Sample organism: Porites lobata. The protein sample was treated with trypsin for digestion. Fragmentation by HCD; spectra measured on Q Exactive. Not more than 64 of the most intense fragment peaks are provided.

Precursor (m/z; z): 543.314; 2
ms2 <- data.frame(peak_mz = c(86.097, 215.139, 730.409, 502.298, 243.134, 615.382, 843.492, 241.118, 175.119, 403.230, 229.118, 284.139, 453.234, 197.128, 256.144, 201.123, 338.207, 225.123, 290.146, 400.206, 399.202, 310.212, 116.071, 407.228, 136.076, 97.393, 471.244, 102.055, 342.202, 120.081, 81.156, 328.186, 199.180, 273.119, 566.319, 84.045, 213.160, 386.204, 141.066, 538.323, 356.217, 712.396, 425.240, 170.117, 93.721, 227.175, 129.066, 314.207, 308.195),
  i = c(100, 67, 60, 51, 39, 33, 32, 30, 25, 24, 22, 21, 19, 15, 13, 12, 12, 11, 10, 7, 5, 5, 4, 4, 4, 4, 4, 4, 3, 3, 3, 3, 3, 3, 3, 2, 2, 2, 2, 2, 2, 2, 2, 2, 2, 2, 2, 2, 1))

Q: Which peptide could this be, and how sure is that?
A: ELIDIVLDR (prob. 99%)

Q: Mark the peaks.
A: imm(E-18) (84.05) | imm(L/I) (86.10) | a1 (102.06) | y1 (175.12) | internal-LI-28 (199.18) | internal-ID-28 (201.12) | internal-IV (213.16) | a2 (215.14) | b2-18 (225.12) | internal-LI (227.18) | internal-ID (229.12) | b2 (243.13) | y2-17 (273.12) | y2 (290.15) | y5(2+) (308.20) | internal-DIV (328.19) | b3-18 (338.21) | internal-LID (342.20) | b3 (356.22) | y3-17 (386.20) | y3 (403.23) | b4-18 (453.23) | b4 (471.24) | y4 (502.30) | b5-18 (566.32) | y5 (615.38) | y6-18 (712.40) | y6 (730.41) | y7 (843.49)

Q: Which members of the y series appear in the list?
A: y1, y2, y3, y4, y5, y6 and y7.

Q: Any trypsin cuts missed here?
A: The peptide contains none.

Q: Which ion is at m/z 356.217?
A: The ion at m/z 356.217 is b3, corresponding to the first 3 residues (ELI), charge 1+.

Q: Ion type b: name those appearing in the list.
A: b2, b3 and b4.